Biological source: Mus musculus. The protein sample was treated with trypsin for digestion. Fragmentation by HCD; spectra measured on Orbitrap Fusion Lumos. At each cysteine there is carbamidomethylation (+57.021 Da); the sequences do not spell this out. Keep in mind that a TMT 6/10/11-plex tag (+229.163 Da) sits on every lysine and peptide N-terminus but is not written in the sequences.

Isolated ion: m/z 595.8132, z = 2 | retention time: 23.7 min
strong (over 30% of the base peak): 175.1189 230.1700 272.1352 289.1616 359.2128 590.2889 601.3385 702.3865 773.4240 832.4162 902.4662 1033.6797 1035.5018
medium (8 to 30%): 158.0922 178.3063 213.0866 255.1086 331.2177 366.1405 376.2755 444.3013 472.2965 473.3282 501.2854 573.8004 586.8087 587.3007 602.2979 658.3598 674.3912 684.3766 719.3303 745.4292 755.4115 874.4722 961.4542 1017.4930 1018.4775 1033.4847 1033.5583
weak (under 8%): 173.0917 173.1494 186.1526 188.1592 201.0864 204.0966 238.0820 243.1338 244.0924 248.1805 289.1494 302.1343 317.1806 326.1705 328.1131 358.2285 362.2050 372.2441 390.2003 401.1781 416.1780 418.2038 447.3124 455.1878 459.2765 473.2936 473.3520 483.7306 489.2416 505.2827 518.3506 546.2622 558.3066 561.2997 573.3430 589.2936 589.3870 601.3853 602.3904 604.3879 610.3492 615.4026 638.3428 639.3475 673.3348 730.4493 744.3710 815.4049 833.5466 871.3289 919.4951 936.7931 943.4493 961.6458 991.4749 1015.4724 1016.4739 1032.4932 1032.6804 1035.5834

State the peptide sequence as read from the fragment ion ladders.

Precursor m/z = 595.8132, charge = 2+, neutral mass = 1189.612 Da.

y series read C-terminus first; origin at water plus a proton (19.018):
y1 175.1189: +156.1011 = R
y3 418.2038: +243.0849 = maybe D + Q, or E + N, or G + W; order not shown
y4 489.2416: +71.0378 = A
y5 590.2889: +101.0473 = T
y6 719.3303: +129.0414 = E
y7 832.4162: +113.0859 = L/I
Gap from the last y ion to MH+: 358.20 = E with the terminal +229.16

b series from the N-terminal end, starting value H+ (1.007):
b1 359.2128: +358.2055 = E with the terminal +229.16
b2 472.2965: +113.0837 = L/I
b3 601.3385: +129.0420 = E
b4 702.3865: +101.0480 = T
b5 773.4240: +71.0375 = A
The whole peptide (MH+ - H2O) lies 399.18 above the last b ion, matching residues left unassigned

Result: ELETA<243.0849>R, incomplete where a mass is shown. L = Leu or Ile.

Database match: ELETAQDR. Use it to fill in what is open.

243.0849 Da is QD, whose residues add up to 243.086.
The peptide's calculated mass is 1189.614 Da.

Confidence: very strong
Marked peaks:
230.1700	tag ion
601.3385	b3+
359.2128	b1+
702.3865	b4+
832.4162	y7+
773.4240	b5+
175.1189	y1+
590.2889	y5+
272.1352	y2-H2O+
331.2177	a1+
684.3766	b4-H2O+
472.2965	b2+
755.4115	b5-H2O+
587.3007	parent-NH3++
719.3303	y6+
444.3013	a2+
674.3912	a4+
586.8087	parent-H2O++
745.4292	a5+
158.0922	y1-NH3+
573.3430	a3+
489.2416	y4+
416.1780	int TAQD
302.1343	int ETA
401.1781	y3-NH3+
418.2038	y3+